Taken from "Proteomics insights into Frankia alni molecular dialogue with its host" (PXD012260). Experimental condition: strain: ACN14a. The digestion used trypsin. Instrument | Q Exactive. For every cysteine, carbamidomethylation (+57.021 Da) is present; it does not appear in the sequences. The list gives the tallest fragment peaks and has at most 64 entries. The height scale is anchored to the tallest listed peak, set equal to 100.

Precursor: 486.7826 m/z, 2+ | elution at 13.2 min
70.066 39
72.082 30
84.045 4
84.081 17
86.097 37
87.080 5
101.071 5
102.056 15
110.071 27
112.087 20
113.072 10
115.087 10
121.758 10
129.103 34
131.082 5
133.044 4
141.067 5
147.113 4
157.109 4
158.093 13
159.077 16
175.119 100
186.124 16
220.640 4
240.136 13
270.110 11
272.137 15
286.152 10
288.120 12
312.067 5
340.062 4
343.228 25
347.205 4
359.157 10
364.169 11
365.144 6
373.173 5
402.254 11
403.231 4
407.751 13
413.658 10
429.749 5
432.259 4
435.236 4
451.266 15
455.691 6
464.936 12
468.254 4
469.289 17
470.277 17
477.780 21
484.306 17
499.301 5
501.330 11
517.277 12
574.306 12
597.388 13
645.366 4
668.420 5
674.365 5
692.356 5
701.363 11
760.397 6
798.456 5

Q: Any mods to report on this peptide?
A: Negative.

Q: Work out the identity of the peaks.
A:
175.119: y(1) +R
402.254: y(3) +AR
501.330: y(4) +V
343.228: y(6) 2+ +AL
407.751: y(7) 2+ +E
451.266: y(8) 2+ +S
159.077: b(2) +AS
288.120: b(3) +E
359.157: b(4) +A
798.456: b(8)
157.109: y(1)-H2O
158.093: y(1)-NH3
484.306: y(4)-NH3
597.388: y(5)-NH3
668.420: y(6)-NH3
141.067: b(2)-H2O
270.110: b(3)-H2O
131.082: a(2)
477.780: prec-H2O 2+
72.082: immonium V
84.045: immonium E-H2O
86.097: immonium L/I
102.056: immonium E
112.087: immonium R-NH3

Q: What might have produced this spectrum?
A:
1. ASEALVARR, probability 0.99

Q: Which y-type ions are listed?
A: y1, y3, y4, y6, y7 and y8.

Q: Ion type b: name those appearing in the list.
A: b2, b3, b4 and b8.